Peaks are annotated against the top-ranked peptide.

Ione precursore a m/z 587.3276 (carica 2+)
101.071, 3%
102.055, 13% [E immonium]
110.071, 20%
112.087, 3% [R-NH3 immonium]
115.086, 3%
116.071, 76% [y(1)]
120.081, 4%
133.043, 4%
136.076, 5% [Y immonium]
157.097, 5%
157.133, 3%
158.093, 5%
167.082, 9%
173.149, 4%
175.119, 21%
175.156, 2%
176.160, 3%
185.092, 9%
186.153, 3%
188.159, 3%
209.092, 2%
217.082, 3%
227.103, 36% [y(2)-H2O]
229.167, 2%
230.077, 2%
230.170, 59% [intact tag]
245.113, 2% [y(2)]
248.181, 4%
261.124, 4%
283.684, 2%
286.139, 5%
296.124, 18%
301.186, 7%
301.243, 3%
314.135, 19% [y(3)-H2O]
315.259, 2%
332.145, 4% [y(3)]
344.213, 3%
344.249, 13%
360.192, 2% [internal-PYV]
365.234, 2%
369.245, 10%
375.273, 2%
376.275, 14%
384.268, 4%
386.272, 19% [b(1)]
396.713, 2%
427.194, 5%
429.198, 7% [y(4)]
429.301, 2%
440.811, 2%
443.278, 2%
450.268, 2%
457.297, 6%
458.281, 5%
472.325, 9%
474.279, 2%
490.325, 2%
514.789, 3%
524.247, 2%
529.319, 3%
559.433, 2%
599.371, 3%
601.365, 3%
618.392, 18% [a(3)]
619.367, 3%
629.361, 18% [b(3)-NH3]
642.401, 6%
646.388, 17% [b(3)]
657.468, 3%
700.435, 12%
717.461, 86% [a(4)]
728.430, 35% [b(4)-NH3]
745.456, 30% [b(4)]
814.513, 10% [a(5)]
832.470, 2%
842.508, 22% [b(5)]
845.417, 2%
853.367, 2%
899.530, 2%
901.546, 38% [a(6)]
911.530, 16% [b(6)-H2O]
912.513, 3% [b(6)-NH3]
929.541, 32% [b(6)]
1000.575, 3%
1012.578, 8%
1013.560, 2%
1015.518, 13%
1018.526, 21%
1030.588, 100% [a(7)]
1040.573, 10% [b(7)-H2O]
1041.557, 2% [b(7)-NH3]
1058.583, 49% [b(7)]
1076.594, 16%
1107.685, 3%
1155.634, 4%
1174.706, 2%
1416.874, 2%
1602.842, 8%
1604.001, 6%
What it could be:
1. [TMT6plex]-RPYVPSEP: almost certain, 98%
Molecular formula: C51[13C]4H85N12[15N]O15
Precursor error: +1.2 ppm
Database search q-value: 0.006
Organism: Homo sapiens
Measured neutral mass: 1172.641 Da
Order not shown by the fragments: P2-Y3

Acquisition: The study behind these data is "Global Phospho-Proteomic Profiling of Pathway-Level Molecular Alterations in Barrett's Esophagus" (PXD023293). Species of origin: Homo sapiens. Sample conditions: material: esophageal biopsy; multiplexed: Barrett's esophagus, paired adjacent normal and non-Barrett's control biopsies. Proteins were proteolysed with trypsin. Note that the instrument was Q Exactive HF-X. Note that fragments of known charge are reported as if singly charged.